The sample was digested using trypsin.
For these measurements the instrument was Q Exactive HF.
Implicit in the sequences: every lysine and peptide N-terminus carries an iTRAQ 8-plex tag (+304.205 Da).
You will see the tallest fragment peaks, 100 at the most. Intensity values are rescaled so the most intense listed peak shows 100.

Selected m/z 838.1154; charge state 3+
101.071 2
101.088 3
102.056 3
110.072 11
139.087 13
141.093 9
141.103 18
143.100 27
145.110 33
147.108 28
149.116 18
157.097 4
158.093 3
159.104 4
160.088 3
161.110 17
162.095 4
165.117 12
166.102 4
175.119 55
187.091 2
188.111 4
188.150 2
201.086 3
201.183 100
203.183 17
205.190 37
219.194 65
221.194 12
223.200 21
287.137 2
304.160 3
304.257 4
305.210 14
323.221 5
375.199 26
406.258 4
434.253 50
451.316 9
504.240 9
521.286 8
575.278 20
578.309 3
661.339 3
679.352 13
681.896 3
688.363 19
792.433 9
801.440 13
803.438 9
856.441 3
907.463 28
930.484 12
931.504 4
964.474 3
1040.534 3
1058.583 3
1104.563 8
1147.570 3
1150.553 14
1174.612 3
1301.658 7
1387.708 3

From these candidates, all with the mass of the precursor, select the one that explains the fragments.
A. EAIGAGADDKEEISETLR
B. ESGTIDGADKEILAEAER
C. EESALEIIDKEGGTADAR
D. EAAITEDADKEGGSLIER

B
Matched b and y ions stand at 3 for A, 19 for B, 2 for C and 3 for D.

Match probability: 0.99
Fragment matches: Imm-E = 102.06; y1-NH3+ = 158.09; y1+ = 175.12; y2-NH3+ = 287.14; y2+ = 304.16; whole tag = 305.21; y3+ = 375.20; a1+ = 406.26; b1+ = 434.25; y4+ = 504.24; b2+ = 521.29; y5+ = 575.28; b3+ = 578.31; b4-H2O+ = 661.34; b4+ = 679.35; y9++ = 681.90; y6+ = 688.36; b5+ = 792.43; y7+ = 801.44; y12++ = 803.44; b11++ = 856.44; b6+ = 907.46; y8+ = 930.48; b7+ = 964.47; b9+ = 1150.55